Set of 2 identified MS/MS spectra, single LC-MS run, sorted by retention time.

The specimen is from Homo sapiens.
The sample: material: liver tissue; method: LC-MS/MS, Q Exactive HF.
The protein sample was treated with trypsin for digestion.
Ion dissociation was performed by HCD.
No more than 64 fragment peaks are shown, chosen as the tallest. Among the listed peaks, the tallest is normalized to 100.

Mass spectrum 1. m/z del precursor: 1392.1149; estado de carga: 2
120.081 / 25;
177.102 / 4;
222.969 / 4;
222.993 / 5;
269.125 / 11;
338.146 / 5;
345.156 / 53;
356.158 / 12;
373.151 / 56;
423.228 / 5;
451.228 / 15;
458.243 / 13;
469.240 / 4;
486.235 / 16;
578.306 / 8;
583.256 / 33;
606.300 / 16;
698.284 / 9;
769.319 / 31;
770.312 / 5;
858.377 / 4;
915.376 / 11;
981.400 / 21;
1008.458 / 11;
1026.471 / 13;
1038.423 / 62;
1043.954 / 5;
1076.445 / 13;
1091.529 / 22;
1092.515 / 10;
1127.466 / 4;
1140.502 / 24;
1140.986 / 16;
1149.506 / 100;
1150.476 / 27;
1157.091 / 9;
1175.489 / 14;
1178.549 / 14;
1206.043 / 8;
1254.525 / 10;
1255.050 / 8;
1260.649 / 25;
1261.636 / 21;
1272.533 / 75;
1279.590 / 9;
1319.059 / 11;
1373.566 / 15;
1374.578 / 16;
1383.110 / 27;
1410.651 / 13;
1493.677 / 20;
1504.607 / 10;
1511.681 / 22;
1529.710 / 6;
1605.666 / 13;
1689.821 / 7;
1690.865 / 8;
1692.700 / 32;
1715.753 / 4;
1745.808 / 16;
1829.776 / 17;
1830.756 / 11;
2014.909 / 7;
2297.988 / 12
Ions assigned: y22++ at 1149.51 | y11 at 1272.53 | y9 at 1038.42 | b4 at 373.15 | a4 at 345.16 | y4 at 583.26 | y15 at 1692.70 | y6 at 769.32 | precursor-H2O++ at 1383.11 | immonium F at 120.08 | y22-H2O++ at 1140.50 | b12 at 1091.53 | b16 at 1511.68 | y8 at 981.40 | b16-H2O at 1493.68 | y16 at 1829.78 | b18 at 1745.81 | b5 at 486.24 | y22-NH3++ at 1140.99 | y12 isotope at 1374.58 | y12 at 1373.57 | y10 at 1175.49 | b13 at 1178.55 | b15 at 1410.65 | y14 at 1605.67 | a5 at 458.24 | internal-PGGGS at 356.16 | y22 at 2297.99 | b26++ at 1319.06 | internal-PGGG at 269.13 | y16++ at 915.38 | y13 at 1504.61 | b25++ at 1254.53 | y5 at 698.28 | b14 at 1279.59 | y23++ at 1206.04 | b21 at 2014.91 | y3 at 423.23 | y19++ at 1043.95 | internal-PGGGSL at 469.24
Suggested sequence: (pyro)-QGGFLPGGGSLHSTMTPHGPDADC(cam)FEK - 99%
Calculated mass: 2782.2115 Da; Measured neutral mass: 2782.215 Da

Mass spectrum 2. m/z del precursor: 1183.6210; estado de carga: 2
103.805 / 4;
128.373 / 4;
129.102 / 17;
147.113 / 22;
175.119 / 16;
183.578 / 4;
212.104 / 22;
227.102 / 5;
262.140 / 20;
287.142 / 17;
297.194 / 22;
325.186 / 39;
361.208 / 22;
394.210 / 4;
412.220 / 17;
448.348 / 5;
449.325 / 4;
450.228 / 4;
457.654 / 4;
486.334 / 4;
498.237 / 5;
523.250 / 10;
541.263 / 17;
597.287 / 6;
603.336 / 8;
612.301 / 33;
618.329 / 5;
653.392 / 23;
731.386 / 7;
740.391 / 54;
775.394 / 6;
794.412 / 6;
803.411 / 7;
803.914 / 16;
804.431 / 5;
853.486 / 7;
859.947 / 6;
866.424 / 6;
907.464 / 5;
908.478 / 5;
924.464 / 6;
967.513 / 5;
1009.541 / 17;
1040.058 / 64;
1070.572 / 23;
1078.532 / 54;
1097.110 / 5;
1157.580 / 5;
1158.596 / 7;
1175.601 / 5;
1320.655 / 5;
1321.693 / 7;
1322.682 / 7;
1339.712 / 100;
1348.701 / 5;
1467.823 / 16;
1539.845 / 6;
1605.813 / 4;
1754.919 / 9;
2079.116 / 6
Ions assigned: y12 at 1339.71 | y20++ at 1040.06 | internal-IPGG at 325.19 | y9 at 1070.57 | internal-PGG at 212.10 | internal-AKP at 297.19 | y1 at 147.11 | y3 at 361.21 | y2 at 262.14 | y1-H2O at 129.10 | internal-PGGLS at 412.22 | internal-PGGLSE at 541.26 | y16 at 1754.92 | y5 at 603.34 | y12-NH3 at 1322.68 | y12-H2O at 1321.69 | internal-PEIQE at 597.29 | y20 at 2079.12
Suggested sequence: (carb)-MIPGGLSEAKPATPEIQEIVDK - 90%
Calculated mass: 2365.2199 Da; Measured neutral mass: 2365.227 Da